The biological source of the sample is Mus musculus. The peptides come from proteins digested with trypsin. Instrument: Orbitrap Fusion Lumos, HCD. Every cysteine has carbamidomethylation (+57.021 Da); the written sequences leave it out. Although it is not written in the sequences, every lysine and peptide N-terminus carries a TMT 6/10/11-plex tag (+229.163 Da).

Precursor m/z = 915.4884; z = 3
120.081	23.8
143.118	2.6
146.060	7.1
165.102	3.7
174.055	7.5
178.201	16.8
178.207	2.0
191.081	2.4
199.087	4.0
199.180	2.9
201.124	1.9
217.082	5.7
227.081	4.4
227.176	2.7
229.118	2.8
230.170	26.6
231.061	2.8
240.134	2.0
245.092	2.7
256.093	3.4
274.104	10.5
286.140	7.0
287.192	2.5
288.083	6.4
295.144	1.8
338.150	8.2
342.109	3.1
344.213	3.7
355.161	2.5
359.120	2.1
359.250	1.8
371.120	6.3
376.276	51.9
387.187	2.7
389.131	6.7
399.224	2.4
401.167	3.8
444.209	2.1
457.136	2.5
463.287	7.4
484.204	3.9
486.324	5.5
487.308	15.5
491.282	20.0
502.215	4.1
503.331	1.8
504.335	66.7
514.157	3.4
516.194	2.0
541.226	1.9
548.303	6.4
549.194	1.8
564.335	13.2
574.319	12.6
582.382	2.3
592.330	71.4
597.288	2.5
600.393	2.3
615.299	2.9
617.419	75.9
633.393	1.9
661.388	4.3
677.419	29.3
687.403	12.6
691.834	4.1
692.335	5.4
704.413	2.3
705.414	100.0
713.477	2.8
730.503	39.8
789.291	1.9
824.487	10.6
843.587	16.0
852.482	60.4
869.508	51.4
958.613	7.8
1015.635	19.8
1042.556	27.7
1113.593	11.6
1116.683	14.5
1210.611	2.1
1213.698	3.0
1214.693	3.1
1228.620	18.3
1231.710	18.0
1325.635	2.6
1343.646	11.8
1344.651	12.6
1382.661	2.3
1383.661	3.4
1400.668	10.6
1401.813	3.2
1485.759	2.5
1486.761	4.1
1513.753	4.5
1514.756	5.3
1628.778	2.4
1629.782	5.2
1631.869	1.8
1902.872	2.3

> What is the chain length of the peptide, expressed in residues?
The peptide is 21 residues long.

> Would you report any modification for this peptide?
Affirmative: oxidation to kynurenine on W7.

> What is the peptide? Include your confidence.
- GGFTIFW[Trp->Kynurenin]ADDGLDTGDLLLQK - 0.90

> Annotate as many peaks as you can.
imm(F)	120.081
LL-CO internal	199.180
LD-CO internal	201.124
DT internal	217.082
LL internal	227.176
LD internal	229.118
whole tag	230.170
DD internal	231.061
DTG-H2O internal	256.093
DTG internal	274.104
DGL internal	286.140
b1	287.192
DDG internal	288.083
FW[Trp->Kynurenin] internal	338.150
b2	344.213
ADDG internal	359.120
y1-NH3	359.250
y1	376.276
GLDT internal	387.187
DTGD internal	389.131
GDLL internal	399.224
DDGL internal	401.167
a3	463.287
y2-H2O	486.324
y2-NH3	487.308
b3	491.282
y2	504.335
a4	564.335
b4-H2O	574.319
b4	592.330
y3-NH3	600.393
y3	617.419
a5	677.419
b5-H2O	687.403
b5	705.414
y4-NH3	713.477
y4	730.503
a6	824.487
y5	843.587
b6	852.482
y6	958.613
y7	1015.635
b7	1042.556
b8	1113.593
y8	1116.683
b9-H2O	1210.611
y9-H2O	1213.698
y9-NH3	1214.693
b9	1228.620
y9	1231.710
b10-H2O	1325.635
b10	1343.646
b10 isotope	1344.651
b11-H2O	1382.661
b11-H2O isotope	1383.661
b11	1400.668
y11	1401.813
a12	1485.759
a12 isotope	1486.761
b12	1513.753
b12 isotope	1514.756
b13	1628.778
y13	1631.869

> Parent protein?
Cytosolic 10-formyltetrahydrofolate dehydrogenase (Aldh1l1, Q8R0Y6), residues 130 to 150.

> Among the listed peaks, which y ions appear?
y1, y2, y3, y4, y5, y6, y7, y8, y9, y11 and y13.

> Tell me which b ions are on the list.
b1, b2, b3, b4, b5, b6, b7, b8, b9, b10, b11, b12 and b13.

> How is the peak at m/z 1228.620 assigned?
The ion b9 gives the peak at m/z 1228.620; it corresponds to the first 9 residues (GGFTIFWAD), charge 1+.